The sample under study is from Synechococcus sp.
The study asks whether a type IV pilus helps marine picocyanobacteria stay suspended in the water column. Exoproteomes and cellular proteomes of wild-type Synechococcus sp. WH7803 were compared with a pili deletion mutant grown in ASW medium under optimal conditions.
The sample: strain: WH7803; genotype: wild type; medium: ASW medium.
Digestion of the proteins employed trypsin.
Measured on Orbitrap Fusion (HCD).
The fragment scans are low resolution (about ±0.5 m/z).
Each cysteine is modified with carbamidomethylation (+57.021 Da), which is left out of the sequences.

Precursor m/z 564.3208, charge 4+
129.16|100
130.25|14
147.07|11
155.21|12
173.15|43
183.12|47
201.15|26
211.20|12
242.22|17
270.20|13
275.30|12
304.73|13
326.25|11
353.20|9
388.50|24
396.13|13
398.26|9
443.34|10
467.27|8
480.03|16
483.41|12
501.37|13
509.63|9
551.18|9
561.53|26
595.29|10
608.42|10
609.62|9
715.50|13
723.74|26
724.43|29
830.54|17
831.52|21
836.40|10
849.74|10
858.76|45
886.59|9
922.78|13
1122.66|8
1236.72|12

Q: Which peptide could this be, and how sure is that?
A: LSPIKPGDPIDYKDVDLLKK
Probability correct: 0.99
Alternatives: none

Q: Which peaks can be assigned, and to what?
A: 147.07 [y1+], 275.30 [y2+], 501.37 [y4+], 715.50 [y6+], 830.54 [y7+], 480.03 [y8++], 561.53 [y9++], 1236.72 [y10+], 858.76 [y15++], 922.78 [y16++], 201.15 [b2+], 129.16 [y1-H2O+], 483.41 [y4-H2O+], 183.12 [b2-H2O+], 173.15 [a2+], 608.42 [a6+], 270.20 [a3+ or b5++]

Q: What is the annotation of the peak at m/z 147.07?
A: m/z 147.07: y1+, the last residue (K), charge 1+.

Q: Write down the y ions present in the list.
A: y1, y2, y4, y6, y7, y8, y9, y10, y15 and y16.

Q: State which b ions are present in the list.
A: b2.